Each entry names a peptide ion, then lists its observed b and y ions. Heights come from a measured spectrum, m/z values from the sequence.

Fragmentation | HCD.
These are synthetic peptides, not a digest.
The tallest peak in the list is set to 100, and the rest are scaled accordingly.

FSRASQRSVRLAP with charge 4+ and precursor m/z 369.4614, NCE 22
    (116.07,7) <y1+>
    (187.11,1) <y2+>
    (392.55,1) <b10+++>
    (414.25,4) <y11+++>
    (430.25,2) <b11+++>
    (443.26,100) <y12+++>
    (453.92,19) <b12+++>
    (463.78,1) <y8++>
    (507.30,1) <y9++>
    (542.81,1) <y10++>

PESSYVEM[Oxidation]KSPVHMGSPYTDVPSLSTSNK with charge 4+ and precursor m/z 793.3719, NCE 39
    (147.11,22) <y1+>
    (227.10,51) <b2+>
    (261.16,14) <y2+>
    (314.13,28) <b3+>
    (348.19,18) <y3+>
    (401.17,12) <b4+>
    (417.22,32) <y8++>
    (449.24,19) <y4+>
    (536.27,36) <y5+>
    (564.23,19) <b5+>
    (649.35,21) <y6+>
    (663.30,11) <b6+>
    (736.38,40) <y7+>
    (792.34,7) <b7+>
    (833.44,100) <y8+>
    (881.89,9) <b16++>

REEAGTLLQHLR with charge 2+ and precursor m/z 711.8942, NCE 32
    (175.12,100) <y1+>
    (288.20,11) <y2+>
    (415.19,18) <b3+>
    (553.32,12) <y4+>
    (568.30,26) <b10++>
    (624.84,14) <b11++>
    (633.84,11) <y11++>
    (779.49,10) <y6+>
    (870.47,14) <b8+>
    (998.53,35) <b9+>
    (1008.59,27) <y9+>
    (1137.64,18) <y10+>
    (1248.67,33) <b11+>
    (1266.68,14) <y11+>

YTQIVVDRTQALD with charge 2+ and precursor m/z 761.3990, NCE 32
    (134.04,2) <y1+>
    (247.13,7) <y2+>
    (265.12,12) <b2+>
    (318.17,2) <y3+>
    (393.18,37) <b3+>
    (506.26,16) <b4+>
    (605.33,5) <b5+>
    (629.34,3) <y11++>
    (638.34,1) <b11++>
    (703.37,13) <y6+>
    (704.40,3) <b6+>
    (818.40,30) <y7+>
    (917.47,67) <y8+>
    (975.53,3) <b8+>
    (1016.54,100) <y9+>
    (1076.57,3) <b9+>
    (1129.62,44) <y10+>
    (1204.63,8) <b10+>
    (1257.68,14) <y11+>
    (1275.67,11) <b11+>
    (1358.73,3) <y12+>

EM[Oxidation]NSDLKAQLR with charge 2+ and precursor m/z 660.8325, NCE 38
    (175.12,39) <y1+>
    (277.09,17) <b2+>
    (288.20,18) <y2+>
    (308.20,6) <y5++>
    (364.74,12) <y6++>
    (391.13,2) <b3+>
    (416.26,28) <y3+>
    (422.26,5) <y7++>
    (465.77,13) <y8++>
    (478.16,1) <b4+>
    (487.30,100) <y4+>
    (522.79,10) <y9++>
    (593.19,1) <b5+>
    (596.31,3) <y10++>
    (615.39,60) <y5+>
    (728.48,48) <y6+>
    (843.50,27) <y7+>
    (930.54,24) <y8+>
    (1033.46,1) <b9+>
    (1044.58,30) <y9+>

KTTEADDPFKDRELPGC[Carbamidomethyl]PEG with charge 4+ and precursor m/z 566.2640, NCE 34
    (205.08,4) <y2+>
    (230.15,16) <b2+>
    (302.13,67) <y3+>
    (331.20,4) <b3+>
    (381.17,4) <b7++>
    (429.70,10) <b8++>
    (460.24,11) <b4+>
    (511.91,5) <b13+++>
    (531.28,13) <b5+>
    (549.61,24) <b14+++>
    (581.96,9) <b15+++>
    (600.96,79) <b16+++>
    (629.30,3) <y11++>
    (646.30,26) <b6+>
    (654.31,44) <b17+++>
    (751.36,19) <y13++>
    (761.33,100) <b7+>
    (767.36,6) <b13++>
    (823.90,45) <b14++>
    (872.43,5) <b15++>
    (900.94,23) <b16++>
    (980.96,5) <b17++>

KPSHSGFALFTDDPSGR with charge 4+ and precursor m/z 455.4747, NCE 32
    (157.10,1) <b3++>
    (175.12,6) <y1+>
    (208.62,25) <y4++>
    (226.15,1) <b2+>
    (232.14,5) <y2+>
    (266.13,2) <y5++>
    (269.14,1) <b5++>
    (297.65,1) <b6++>
    (319.17,26) <y3+>
    (358.19,1) <b10+++>
    (371.19,6) <b7++>
    (406.71,30) <b8++>
    (416.23,100) <y4+>
    (450.25,3) <b4+>
    (463.25,26) <b9++>
    (531.25,12) <y5+>
    (536.78,6) <b10++>
    (537.28,4) <b5+>
    (594.30,1) <b6+>
    (646.28,10) <y6+>
    (685.32,2) <y13++>
    (741.37,4) <b7+>
    (747.33,4) <y7+>
    (812.40,22) <b8+>
    (925.49,15) <b9+>
    (1072.56,1) <b10+>

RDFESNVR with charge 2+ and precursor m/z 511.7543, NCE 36
    (175.12,100) <y1+>
    (272.14,29) <b2+>
    (274.19,10) <y2+>
    (274.63,2) <b4++>
    (318.14,1) <b5++>
    (375.16,1) <b6++>
    (388.23,4) <y3+>
    (419.20,10) <b3+>
    (475.26,42) <y4+>
    (548.25,37) <b4+>
    (604.30,15) <y5+>
    (635.28,21) <b5+>
    (749.32,74) <b6+>
    (751.37,56) <y6+>
    (848.39,22) <b7+>
    (866.40,49) <y7+>

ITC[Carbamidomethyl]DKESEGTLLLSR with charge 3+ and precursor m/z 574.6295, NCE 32
    (175.12,13) <y1+>
    (215.14,33) <b2+>
    (244.66,3) <y4++>
    (262.15,25) <y2+>
    (301.21,2) <y5++>
    (374.17,1) <b6++>
    (375.24,70) <y3+>
    (417.69,1) <b7++>
    (482.21,2) <b8++>
    (488.32,100) <y4+>
    (490.20,2) <b4+>
    (510.72,2) <b9++>
    (561.24,6) <b10++>
    (601.40,42) <y5+>
    (616.85,17) <y11++>
    (617.78,1) <b11++>
    (618.29,3) <b5+>
    (674.36,12) <y12++>
    (702.45,14) <y6+>
    (747.33,6) <b6+>
    (754.37,78) <y13++>
    (759.47,39) <y7+>
    (804.90,90) <y14++>
    (834.37,3) <b7+>
    (888.51,11) <y8+>
    (963.41,5) <b8+>
    (975.55,31) <y9+>
    (1020.43,7) <b9+>
    (1104.59,21) <y10+>
    (1121.48,10) <b10+>
    (1232.68,4) <y11+>
    (1234.56,3) <b11+>
    (1347.71,5) <y12+>

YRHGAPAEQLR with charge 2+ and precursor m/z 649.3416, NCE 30
    (175.12,34) <y1+>
    (320.17,44) <b2+>
    (416.26,25) <y3+>
    (489.76,52) <y9++>
    (505.74,18) <b9++>
    (562.29,8) <b10++>
    (585.29,10) <b5+>
    (713.39,33) <y6+>
    (841.45,27) <y8+>
    (882.42,22) <b8+>
    (978.51,100) <y9+>
    (1010.48,7) <b9+>
    (1123.56,17) <b10+>

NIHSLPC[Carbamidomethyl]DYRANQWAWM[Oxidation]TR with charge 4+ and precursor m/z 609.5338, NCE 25
    (175.12,3) <y1+>
    (228.13,4) <b2+>
    (276.17,4) <y2+>
    (305.14,8) <y4++>
    (331.68,3) <b6++>
    (340.66,4) <y5++>
    (365.19,7) <b3+>
    (411.70,4) <b7++>
    (423.20,11) <y3+>
    (452.23,3) <b4+>
    (469.21,2) <b8++>
    (523.91,6) <b13+++>
    (565.31,12) <b5+>
    (585.94,5) <b14+++>
    (609.28,100) <y4+>
    (624.28,4) <y14+++>
    (628.80,3) <b10++>
    (662.36,2) <b6+>
    (664.31,2) <b11++>
    (680.32,57) <y5+>
    (721.34,23) <b12++>
    (749.85,3) <y11++>
    (785.36,98) <b13++>
    (807.37,8) <y12++>
    (866.40,9) <y6+>
    (878.40,14) <b14++>
    (887.38,3) <y13++>
    (913.92,12) <b15++>
    (937.42,5) <b8+>